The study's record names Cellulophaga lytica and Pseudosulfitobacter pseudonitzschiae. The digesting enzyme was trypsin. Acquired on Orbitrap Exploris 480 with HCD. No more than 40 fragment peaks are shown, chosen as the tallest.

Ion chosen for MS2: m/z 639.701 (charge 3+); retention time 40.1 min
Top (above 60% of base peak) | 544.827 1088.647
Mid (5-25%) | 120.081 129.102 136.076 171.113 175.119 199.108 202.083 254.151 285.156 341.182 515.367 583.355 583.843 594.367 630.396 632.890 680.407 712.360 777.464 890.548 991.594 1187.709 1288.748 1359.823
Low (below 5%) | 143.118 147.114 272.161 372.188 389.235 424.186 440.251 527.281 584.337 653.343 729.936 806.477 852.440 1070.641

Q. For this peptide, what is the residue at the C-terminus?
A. Arginine, i.e. R.

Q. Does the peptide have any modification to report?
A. None to report.

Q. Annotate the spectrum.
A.
mz,ion
175.119,y1 +R
515.367,y4 +LVK
630.396,y5 +D
777.464,y6 +F
389.235,y6(2+)
890.548,y7 +L
991.594,y8 +T
1088.647,y9 +P
544.827,y9(2+)
1187.709,y10 +V
594.367,y10(2+)
680.407,y12(2+) +AT
729.936,y13(2+) +V
171.113,b2 +LG
285.156,b3 +N
372.188,b4 +S
1070.641,y9-H2O
712.360,b8-H2O
143.118,a2
199.108,int(PT)
202.083,int(NS)
254.151,int(VAT-H2O)
272.161,int(VAT)
120.081,Imm-F

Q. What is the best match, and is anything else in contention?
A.
1. LGNSSVATVPTLFDLVKR - almost certain

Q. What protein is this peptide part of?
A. Beta-ketoacyl-acyl-carrier-protein synthase III (Celly_2083, F0REC9, Cellulophaga lytica), residues 303 to 320.

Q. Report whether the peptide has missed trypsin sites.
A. The sequence shows 1: after K17.

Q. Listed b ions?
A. b2, b3 and b4.

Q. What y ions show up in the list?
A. y1, y4, y5, y6, y7, y8, y9, y10, y12 and y13.